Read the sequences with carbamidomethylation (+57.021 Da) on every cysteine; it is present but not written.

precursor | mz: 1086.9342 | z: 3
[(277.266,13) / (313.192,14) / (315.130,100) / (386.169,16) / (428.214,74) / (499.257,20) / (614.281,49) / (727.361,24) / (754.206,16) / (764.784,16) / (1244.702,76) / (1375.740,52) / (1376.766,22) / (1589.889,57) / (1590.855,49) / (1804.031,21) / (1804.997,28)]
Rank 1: DAQIADILSTAGTVVTITIMPTFIFEHIIK
Confidence in the match: 0.90
Mods: none | Error: +5.7 ppm | Share of listed intensity explained: 73% | Backbone bonds with an ion: 9 of 29 | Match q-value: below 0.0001 | From protein: Syntenin-1 (Sdcbp, O08992)
Peak labels: 315.130 is b3, 428.214 is b4, 499.257 is b5, 614.281 is b6, 727.361 is b7, 1244.702 is y10, 1375.740 is y11, 1589.889 is y13, 1804.031 is y15

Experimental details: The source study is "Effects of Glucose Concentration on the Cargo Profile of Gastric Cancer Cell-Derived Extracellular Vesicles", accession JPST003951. Species: Mus musculus. Conditions of this sample: strain: GAN-KP gastric cancer cells; material: extracellular vesicles from conditioned medium. Digestion: trypsin. The instrument was Q Exactive.